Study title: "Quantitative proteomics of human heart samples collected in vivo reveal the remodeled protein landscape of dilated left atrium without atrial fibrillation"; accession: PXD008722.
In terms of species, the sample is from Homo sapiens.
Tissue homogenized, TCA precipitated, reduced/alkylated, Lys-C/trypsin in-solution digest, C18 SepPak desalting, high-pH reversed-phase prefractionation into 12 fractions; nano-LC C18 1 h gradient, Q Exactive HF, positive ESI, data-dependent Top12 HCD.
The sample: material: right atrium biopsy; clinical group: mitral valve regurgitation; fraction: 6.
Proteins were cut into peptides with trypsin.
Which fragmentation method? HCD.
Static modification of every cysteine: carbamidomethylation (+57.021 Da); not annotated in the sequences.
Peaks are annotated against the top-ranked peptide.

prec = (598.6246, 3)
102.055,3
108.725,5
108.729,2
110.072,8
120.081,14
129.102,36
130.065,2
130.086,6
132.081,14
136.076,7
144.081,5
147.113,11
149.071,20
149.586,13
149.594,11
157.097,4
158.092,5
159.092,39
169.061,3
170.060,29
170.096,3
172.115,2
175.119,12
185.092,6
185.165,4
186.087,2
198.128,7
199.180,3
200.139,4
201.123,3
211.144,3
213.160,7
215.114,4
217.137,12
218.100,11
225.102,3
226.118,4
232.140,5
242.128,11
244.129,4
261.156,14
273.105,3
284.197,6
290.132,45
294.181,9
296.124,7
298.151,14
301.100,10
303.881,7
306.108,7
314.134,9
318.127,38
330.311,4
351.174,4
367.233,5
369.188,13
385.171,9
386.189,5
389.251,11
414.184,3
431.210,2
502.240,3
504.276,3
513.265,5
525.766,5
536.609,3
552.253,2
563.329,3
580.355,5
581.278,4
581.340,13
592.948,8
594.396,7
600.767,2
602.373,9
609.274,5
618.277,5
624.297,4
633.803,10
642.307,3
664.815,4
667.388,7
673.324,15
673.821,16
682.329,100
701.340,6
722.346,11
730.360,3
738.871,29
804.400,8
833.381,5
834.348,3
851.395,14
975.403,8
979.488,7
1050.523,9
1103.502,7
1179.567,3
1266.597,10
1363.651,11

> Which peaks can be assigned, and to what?
682.329 y_12^2, 290.132 a_2, 159.092 immonium W, 318.127 b_2, 129.102 y_1-H2O, 738.871 y_13^2, 673.821 y_12-NH3^2, 673.324 y_12-H2O^2, 851.395 y_7, 261.156 y_2, 147.113 y_1, 722.346 y_6, 389.251 y_3, 1363.651 y_12, 633.803 y_11^2, 1266.597 y_11, 1050.523 y_9, 385.171 int. PSEA, 314.134 int. PSE, 592.948 p-NH3^3, 979.488 y_8, 296.124 int. PSE-H2O, 185.092 int. PS, 130.086 y_1-NH3, 525.766 y_9^2, 513.265 int. PSEAK, 833.381 y_7-H2O, 200.139 int. AK, 244.129 y_2-NH3, 157.097 int. PS-CO, 581.278 y_10-H2O^2, 504.276 y_4, 730.360 y_13-NH3^2, 211.144 int. IP, 1179.567 y_10, 102.055 immonium E, 642.307 int. PSEAKE, 431.210 b_3

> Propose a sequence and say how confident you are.
WMIPSEAKESMDKNK
Probability correct: 99%
Not ruled out: none

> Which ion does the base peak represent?
m/z 682.329 represents y_12^2, namely the last 12 residues (PSEAKESMDKNK), charge 2+.

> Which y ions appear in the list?
y1, y2, y3, y4, y6, y7, y8, y9, y10, y11, y12 and y13.